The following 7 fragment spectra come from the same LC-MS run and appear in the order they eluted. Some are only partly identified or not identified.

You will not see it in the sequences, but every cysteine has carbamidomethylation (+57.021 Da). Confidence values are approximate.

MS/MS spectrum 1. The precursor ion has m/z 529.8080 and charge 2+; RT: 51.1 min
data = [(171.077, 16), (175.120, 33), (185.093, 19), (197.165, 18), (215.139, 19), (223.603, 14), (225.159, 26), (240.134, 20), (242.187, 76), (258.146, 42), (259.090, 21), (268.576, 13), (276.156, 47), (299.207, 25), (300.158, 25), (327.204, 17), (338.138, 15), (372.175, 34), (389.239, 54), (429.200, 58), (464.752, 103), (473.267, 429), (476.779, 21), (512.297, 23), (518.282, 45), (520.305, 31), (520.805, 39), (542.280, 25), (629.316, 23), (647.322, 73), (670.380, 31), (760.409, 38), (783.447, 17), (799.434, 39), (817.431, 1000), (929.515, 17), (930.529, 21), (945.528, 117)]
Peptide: IKGIEELEK
Probability correct: 0.75
Other possibilities: LKGIEELEK, 0.25
Explained peaks for the first candidate: b2-NH3 at 225.159, b2 at 242.187, y2-H2O at 258.146, internal-EE at 259.090, y2 at 276.156, b3 at 299.207, internal-GIE at 300.158, internal-IEE at 372.175, y3 at 389.239, internal-GIEE at 429.200, y8-NH3++ at 464.752, y8++ at 473.267, y4 at 518.282, parent-H2O++ at 520.805, y5-H2O at 629.316, y5 at 647.322, b6 at 670.380, y6 at 760.409, y7 at 817.431, y8 at 945.528

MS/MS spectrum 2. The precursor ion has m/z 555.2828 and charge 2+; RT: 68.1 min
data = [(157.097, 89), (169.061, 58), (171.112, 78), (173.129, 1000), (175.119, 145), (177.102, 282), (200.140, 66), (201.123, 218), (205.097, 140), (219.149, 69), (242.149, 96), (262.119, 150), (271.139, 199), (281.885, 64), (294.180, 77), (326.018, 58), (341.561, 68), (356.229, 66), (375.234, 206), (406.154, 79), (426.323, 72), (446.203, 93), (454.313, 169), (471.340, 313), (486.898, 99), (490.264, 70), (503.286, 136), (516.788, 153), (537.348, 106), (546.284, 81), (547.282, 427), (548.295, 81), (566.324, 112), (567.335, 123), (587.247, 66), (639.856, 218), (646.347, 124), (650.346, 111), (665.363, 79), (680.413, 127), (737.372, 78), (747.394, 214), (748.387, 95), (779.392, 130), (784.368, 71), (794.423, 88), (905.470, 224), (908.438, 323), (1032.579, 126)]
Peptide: FGGTSVGSLER
Probability correct: 0.90
Other possibilities: none found
PTMs: none
Backbone bonds with an ion: 4 of 10
Explained peaks: y1 at 175.119, a2 at 177.102, b2 at 205.097, b3 at 262.119, parent-H2O++ at 546.284, y7 at 747.394, y9 at 905.470
Looks chimeric with: TVEEFINEK/2 at m/z 554.78, with b2 at 201.123, y4 at 503.286, y5 at 650.346, y6 at 779.392, y7 at 908.438

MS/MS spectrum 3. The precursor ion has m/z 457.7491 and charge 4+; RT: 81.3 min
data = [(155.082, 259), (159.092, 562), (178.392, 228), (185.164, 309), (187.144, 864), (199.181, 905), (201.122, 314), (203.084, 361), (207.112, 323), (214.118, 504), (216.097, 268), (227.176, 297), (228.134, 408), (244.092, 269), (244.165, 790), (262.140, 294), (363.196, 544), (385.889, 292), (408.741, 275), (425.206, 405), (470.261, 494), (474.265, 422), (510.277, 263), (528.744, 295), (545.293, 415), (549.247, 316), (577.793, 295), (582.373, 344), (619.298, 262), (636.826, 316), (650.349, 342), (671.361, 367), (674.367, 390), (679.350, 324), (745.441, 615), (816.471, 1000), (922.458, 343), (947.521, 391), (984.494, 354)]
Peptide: ILNEPTAAAMAYGLHKK
Probability correct: 0.90
Other possibilities: none found
PTMs: none
Backbone bonds with an ion: 7 of 16
Protein's organism: Aquifex aeolicus
Explained peaks: a2 at 199.181, internal-AAA at 214.118, b2 at 227.176, y7++ at 408.741, b4 at 470.261, y8++ at 474.265, y10++ at 545.293, y5 at 582.373, b6-H2O at 650.349, y13-NH3++ at 671.361, y6 at 745.441, y7 at 816.471, y8 at 947.521

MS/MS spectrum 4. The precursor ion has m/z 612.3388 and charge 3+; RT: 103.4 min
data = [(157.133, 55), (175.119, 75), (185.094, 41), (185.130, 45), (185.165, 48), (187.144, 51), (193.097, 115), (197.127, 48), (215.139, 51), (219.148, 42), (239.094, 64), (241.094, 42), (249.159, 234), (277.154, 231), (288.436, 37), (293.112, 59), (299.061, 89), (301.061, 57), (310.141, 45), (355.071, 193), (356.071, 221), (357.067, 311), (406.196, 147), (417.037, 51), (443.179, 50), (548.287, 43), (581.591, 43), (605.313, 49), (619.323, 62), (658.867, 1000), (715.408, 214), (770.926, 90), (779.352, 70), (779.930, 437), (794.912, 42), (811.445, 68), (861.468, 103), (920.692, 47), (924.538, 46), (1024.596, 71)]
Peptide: LYELPSGSVIGTSSLRR
Probability correct: 0.90
Other possibilities: none found
PTMs: none
Backbone bonds with an ion: 5 of 16
Protein's organism: Aquifex aeolicus
Explained peaks: y1 at 175.119, internal-PS at 185.094, a2 at 249.159, b2 at 277.154, internal-YE at 293.112, b3 at 406.196, y13++ at 658.867, y14++ at 715.408, y15-H2O++ at 770.926, y15++ at 779.930, y16++ at 861.468

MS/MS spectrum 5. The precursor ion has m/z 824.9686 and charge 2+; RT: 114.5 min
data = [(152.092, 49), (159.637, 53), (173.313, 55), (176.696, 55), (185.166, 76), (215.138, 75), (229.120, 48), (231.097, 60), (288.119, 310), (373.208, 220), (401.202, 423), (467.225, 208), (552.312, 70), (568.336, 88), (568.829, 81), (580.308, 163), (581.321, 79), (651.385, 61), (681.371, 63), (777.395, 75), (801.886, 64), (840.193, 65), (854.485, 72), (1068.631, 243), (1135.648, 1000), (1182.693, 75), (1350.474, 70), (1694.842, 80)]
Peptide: TEGIIPALESAHAVIK
Probability correct: 0.90
Other possibilities: none found
PTMs: none
Backbone bonds with an ion: 5 of 15
Protein's organism: Aquifex aeolicus
Explained peaks: b2 at 231.097, b3 at 288.119, a4 at 373.208, b4 at 401.202, y11++ at 568.336, y8 at 854.485, y11 at 1135.648

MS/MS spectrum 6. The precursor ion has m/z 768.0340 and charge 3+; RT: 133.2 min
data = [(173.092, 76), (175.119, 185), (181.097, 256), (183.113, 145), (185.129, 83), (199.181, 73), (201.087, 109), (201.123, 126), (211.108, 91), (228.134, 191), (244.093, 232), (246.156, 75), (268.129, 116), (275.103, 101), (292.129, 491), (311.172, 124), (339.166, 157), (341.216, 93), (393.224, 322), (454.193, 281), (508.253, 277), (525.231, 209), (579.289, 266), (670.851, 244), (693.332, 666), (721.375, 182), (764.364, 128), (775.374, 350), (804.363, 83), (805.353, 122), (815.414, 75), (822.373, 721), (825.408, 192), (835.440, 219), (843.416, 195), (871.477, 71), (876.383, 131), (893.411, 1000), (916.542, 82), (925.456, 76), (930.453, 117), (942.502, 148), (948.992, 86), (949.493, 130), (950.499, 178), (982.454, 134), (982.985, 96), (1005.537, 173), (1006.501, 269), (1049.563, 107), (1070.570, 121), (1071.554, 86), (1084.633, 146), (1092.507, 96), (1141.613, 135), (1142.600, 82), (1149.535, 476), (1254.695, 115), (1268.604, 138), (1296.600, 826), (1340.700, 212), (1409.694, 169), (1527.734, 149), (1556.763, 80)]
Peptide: (pyro)-QVGADAIHPGYGFLAENADFAR
Probability correct: 0.99
Other possibilities: none found
PTMs: cyclisation to pyroglutamate on the N-terminus
Backbone bonds with an ion: 17 of 21
Protein's organism: Aquifex aeolicus
Explained peaks: internal-AE-CO at 173.092, y1 at 175.119, a2 at 183.113, internal-AI at 185.129, internal-AE at 201.087, b2 at 211.108, internal-VGA at 228.134, internal-EN at 244.093, y2 at 246.156, b3 at 268.129, a4 at 311.172, b4 at 339.166, y3 at 393.224, b5 at 454.193, y4 at 508.253, b6 at 525.231, y5 at 579.289, y6 at 693.332, y14++ at 764.364, b8 at 775.374, y7-H2O at 804.363, y7-NH3 at 805.353, y7 at 822.373, y8-NH3 at 876.383, y8 at 893.411, y9 at 1006.501, b11 at 1092.507, b12 at 1149.535, a13 at 1268.604, b13 at 1296.600, b14 at 1409.694, y14 at 1527.734
Looks chimeric with: YQINIIDTPGHVDFSVEVVR/3 at m/z 767.73, with b2 at 292.129, y8 at 950.499, y9 at 1049.563, y12 at 1340.700, y14 at 1556.763

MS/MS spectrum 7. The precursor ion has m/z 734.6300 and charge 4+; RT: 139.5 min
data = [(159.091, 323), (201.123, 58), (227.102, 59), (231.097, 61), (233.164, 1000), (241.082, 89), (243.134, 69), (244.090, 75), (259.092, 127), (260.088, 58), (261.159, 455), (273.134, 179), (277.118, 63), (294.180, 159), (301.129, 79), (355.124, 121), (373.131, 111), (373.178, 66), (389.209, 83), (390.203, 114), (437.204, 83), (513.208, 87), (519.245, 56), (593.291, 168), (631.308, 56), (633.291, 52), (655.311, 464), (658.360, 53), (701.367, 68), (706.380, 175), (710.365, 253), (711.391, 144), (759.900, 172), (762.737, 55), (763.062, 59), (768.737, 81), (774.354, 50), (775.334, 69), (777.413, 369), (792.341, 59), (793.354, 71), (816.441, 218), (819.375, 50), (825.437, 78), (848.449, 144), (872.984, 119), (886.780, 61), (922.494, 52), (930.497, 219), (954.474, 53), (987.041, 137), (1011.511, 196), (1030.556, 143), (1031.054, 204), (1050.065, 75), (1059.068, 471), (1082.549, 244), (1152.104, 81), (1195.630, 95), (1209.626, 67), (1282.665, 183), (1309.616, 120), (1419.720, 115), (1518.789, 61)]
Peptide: FLEENWGSLDIIVHSIAYAPKEEFK
Probability correct: 0.99
Other possibilities: none found
PTMs: none
Backbone bonds with an ion: 19 of 24
Protein's organism: Aquifex aeolicus
Explained peaks: immonium W at 159.091, internal-SL at 201.123, internal-EE-CO at 231.097, a2 at 233.164, internal-EE-H2O at 241.082, internal-LE at 243.134, internal-EN at 244.090, internal-EE at 259.092, b2 at 261.159, internal-NW-CO at 273.134, internal-EF at 277.118, y2 at 294.180, internal-NW at 301.129, y6++ at 389.209, b3 at 390.203, b4 at 519.245, internal-PKEEF at 631.308, b5 at 633.291, y17+++ at 658.360, y12-H2O++ at 701.367, y19+++ at 706.380, y12++ at 710.365, y13++ at 759.900, y6 at 777.413, y14++ at 816.441, y7 at 848.449, y15++ at 872.984, y16++ at 930.497, b17-NH3++ at 954.474, y17++ at 987.041, y8 at 1011.511, y18++ at 1030.556, y18++ 13C at 1031.054, y19-H2O++ at 1050.065, y19++ at 1059.068, y9 at 1082.549, y20++ at 1152.104, y10 at 1195.630, y11 at 1282.665, y12 at 1419.720, y13 at 1518.789

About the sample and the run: The specimen is from Aquifex aeolicus. Recorded for this sample: strain: VF5; material: cells; medium: SME mineral medium with H2/CO2 and thiosulfate; time: late exponential phase; extract: soluble fraction. Peptides were produced with trypsin as the protease. The instrument was Q Exactive, and the fragmentation method was HCD.